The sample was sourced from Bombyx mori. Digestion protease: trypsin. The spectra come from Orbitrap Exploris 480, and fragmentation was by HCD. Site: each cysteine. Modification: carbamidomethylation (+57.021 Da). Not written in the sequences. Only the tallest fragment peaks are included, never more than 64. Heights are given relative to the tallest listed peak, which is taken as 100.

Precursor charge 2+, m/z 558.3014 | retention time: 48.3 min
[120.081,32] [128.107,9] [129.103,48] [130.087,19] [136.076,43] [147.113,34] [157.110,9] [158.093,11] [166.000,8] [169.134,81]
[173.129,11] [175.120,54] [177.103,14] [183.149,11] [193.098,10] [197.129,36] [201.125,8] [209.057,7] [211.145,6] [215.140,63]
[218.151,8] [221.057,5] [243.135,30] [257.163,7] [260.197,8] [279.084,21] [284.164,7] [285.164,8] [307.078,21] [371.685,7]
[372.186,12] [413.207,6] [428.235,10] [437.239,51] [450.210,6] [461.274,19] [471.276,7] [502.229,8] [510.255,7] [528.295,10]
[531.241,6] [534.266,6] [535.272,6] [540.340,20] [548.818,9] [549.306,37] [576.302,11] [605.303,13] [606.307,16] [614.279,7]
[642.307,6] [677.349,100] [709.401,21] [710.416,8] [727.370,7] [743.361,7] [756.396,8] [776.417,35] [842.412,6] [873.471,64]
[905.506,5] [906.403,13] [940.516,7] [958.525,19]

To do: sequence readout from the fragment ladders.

A neutral mass of 1114.588 Da follows from the precursor at m/z 558.3014 with charge 2+.

The y series goes from the C-terminus, and its starting value is water plus a proton (19.018):
y1 147.113: +128.095 = K
y2 260.197: +113.084 = L/I
y4 461.274: +201.077 = a gap that could be N + S
y5 576.302: +115.028 = D
y6 677.349: +101.047 = T
y7 776.417: +99.068 = V
y8 873.471: +97.054 = P
What remains between the final y ion and the whole peptide (MH+)? 242.12 = a gap that could be E + L/I, or K + N

That gives [242.12]PVTD[201.077]LK; these steps do not settle the rest. Mass does not tell L from I, so L stands for either.

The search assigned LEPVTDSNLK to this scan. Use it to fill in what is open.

LE accounts for the 242.12 gap (calc. 242.127).
SN accounts for the 201.077 gap (calc. 201.075).
Whole peptide: calculated 1114.587 Da, measured 1114.588.

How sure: almost certain
Peaks accounted for:
ion	m/z
y(1)	147.113
y(2)	260.197
y(4)	461.274
y(5)	576.302
y(6)	677.349
y(7)	776.417
y(8)	873.471
y(8)^2+	437.239
b(2)	243.135
y(1)-H2O	129.103
y(1)-NH3	130.087
y(8)-H2O^2+	428.235
a(2)	215.140
int(PVTD)	413.207
int(PVTDSN)	614.279